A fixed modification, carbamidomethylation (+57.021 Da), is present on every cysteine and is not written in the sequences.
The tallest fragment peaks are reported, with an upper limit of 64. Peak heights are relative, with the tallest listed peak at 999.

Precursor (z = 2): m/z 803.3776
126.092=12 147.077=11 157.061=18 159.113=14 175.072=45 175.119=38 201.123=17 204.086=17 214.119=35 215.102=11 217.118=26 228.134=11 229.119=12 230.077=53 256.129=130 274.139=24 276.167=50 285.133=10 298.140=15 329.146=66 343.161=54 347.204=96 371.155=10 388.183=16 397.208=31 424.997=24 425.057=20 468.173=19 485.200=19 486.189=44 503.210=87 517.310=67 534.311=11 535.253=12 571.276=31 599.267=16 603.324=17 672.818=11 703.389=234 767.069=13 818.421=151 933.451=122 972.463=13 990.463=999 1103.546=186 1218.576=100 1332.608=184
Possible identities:
#1 SSVNDIGDDWK(ac)ATR - fairly confident
Theoretical neutral mass: 1604.7431 Da; Error: -1.5 ppm; Intensity explained: 91%; Backbone bonds with an ion: 12 of 13; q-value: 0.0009; From protein: Avidin (AVD, P02701); Observed mass: 1604.741 Da
Annotation:
126.092=12 [imm. K(ac)-NH3] 147.077=11 [a(2)] 157.061=18 [b(2)-H2O] 159.113=14 [?] 175.072=45 [b(2)] 175.119=38 [y(1)] 201.123=17 [internal DI-CO] 204.086=17 [?] 214.119=35 [internal VN] 215.102=11 [?] 217.118=26 [?] 228.134=11 [?] 229.119=12 [internal DI] 230.077=53 [internal ND] 256.129=130 [b(3)-H2O] 274.139=24 [b(3)] 276.167=50 [y(2)] 285.133=10 [?] 298.140=15 [?] 329.146=66 [internal VND] 343.161=54 [internal NDI] 347.204=96 [y(3)] 371.155=10 [b(4)-NH3] 388.183=16 [b(4)] 397.208=31 [?] 424.997=24 [?] 425.057=20 [?] 468.173=19 [?] 485.200=19 [b(5)-H2O] 486.189=44 [b(5)-NH3] 503.210=87 [b(5)] 517.310=67 [y(4)] 534.311=11 [?] 535.253=12 [?] 571.276=31 [?] 599.267=16 [b(6)-NH3] 603.324=17 [?] 672.818=11 [?] 703.389=234 [y(5)] 767.069=13 [?] 818.421=151 [y(6)] 933.451=122 [y(7)] 972.463=13 [y(8)-H2O] 990.463=999 [y(8)] 1103.546=186 [y(9)] 1218.576=100 [y(10)] 1332.608=184 [y(11)]

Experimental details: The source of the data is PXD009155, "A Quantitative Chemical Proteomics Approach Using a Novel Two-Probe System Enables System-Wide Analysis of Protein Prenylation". The study's record names Homo sapiens and Mus musculus. Cells labelled with YnF/YnGG; lysates clicked to AzRB capture reagent, NeutrAvidin enrichment, on-bead reduction, alkylation and trypsin digestion, stage-tip cleanup; whole proteome by chloroform-methanol precipitation and in-solution digestion; LC-MS/MS on Q Exactive. Digestion was done with trypsin. Which instrument? Q Exactive.